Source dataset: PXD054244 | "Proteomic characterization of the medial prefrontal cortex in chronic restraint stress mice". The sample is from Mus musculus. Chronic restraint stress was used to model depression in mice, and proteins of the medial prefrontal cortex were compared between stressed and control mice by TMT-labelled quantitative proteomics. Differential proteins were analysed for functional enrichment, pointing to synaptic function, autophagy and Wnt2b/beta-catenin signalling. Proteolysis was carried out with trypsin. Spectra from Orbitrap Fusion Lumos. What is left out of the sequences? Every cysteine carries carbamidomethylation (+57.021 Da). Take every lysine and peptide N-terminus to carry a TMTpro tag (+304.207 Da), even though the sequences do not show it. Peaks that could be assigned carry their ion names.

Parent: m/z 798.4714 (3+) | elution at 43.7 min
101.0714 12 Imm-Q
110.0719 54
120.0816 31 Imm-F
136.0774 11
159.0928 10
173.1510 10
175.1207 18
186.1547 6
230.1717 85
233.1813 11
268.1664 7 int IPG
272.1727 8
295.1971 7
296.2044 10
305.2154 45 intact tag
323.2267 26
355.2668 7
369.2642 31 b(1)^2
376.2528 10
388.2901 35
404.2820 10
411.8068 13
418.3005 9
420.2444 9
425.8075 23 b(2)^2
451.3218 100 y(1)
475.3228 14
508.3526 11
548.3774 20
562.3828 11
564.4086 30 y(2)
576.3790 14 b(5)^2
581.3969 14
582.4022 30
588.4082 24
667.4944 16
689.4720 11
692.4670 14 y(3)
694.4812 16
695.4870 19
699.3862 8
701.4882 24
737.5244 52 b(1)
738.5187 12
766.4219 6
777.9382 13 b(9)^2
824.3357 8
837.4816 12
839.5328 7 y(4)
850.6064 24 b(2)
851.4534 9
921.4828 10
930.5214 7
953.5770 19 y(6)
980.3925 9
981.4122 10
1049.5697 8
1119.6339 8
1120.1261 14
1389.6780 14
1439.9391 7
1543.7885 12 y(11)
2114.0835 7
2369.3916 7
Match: KIPGFCEGGFQIK
Confidence: 99%
Competing matches: n/a
Monoisotopic mass: 2392.3759 Da
Precursor mass error: +6.9 ppm
Share of listed intensity explained: 38%
Protein: Serine incorporator 3 (Serinc3, Q9QZI9)
Residues: 67-79